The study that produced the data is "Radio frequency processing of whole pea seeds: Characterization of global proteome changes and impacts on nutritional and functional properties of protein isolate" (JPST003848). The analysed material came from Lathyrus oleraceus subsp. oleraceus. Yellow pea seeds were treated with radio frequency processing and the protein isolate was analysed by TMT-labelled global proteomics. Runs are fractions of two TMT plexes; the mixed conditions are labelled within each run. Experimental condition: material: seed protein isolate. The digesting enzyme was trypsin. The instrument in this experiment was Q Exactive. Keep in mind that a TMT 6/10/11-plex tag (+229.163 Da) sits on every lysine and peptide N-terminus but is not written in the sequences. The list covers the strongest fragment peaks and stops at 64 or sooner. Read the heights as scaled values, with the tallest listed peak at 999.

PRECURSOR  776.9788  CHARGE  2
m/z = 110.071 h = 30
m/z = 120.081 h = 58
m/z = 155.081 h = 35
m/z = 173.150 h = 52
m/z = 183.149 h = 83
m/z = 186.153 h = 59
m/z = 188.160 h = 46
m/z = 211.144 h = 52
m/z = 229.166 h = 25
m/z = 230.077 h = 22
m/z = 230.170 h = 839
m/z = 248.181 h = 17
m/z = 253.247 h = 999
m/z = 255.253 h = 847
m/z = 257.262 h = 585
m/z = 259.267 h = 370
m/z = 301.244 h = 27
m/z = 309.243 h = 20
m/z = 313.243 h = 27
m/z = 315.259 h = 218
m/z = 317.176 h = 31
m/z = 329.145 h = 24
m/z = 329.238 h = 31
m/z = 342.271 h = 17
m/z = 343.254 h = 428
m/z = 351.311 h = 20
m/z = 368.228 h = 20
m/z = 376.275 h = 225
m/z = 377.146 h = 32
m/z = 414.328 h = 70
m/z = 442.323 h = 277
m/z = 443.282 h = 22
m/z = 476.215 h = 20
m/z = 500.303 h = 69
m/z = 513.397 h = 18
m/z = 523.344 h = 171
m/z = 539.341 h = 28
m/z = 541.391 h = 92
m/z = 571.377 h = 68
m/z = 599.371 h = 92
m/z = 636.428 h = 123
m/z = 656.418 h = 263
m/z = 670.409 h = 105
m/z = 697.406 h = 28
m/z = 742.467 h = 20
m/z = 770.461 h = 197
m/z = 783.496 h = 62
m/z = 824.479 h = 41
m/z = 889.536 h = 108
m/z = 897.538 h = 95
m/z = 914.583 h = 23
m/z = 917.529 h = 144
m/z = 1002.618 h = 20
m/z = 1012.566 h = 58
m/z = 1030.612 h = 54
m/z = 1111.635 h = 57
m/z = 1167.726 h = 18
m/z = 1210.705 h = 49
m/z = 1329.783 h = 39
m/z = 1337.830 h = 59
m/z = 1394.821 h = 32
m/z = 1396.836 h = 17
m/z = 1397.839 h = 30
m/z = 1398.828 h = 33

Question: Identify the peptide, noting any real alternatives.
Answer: LVVDNFLFK (0.99)

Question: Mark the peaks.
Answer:
120.081 immonium F
230.170 whole tag
315.259 a1
329.145 int VDN
343.254 b1
376.275 y1
377.146 int DNF
414.328 a2
442.323 b2
476.215 int VDNF
513.397 a3
523.344 y2
541.391 b3
636.428 y3
656.418 b4
742.467 a5
770.461 b5
783.496 y4
889.536 a6
897.538 y5
917.529 b6
1002.618 a7
1012.566 y6
1030.612 b7
1111.635 y7
1210.705 y8

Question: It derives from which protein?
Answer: isopentenyl-diphosphate Delta-isomerase (KIW84_033422, A0A9D4Y0M5, Pisum sativum), residues 273 to 281.

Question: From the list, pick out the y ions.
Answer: y1, y2, y3, y4, y5, y6, y7 and y8.

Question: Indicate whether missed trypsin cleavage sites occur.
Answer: Count: 0.

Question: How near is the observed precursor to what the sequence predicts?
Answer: Referenced to the computed m/z of 776.9788, the error is 0.0 ppm.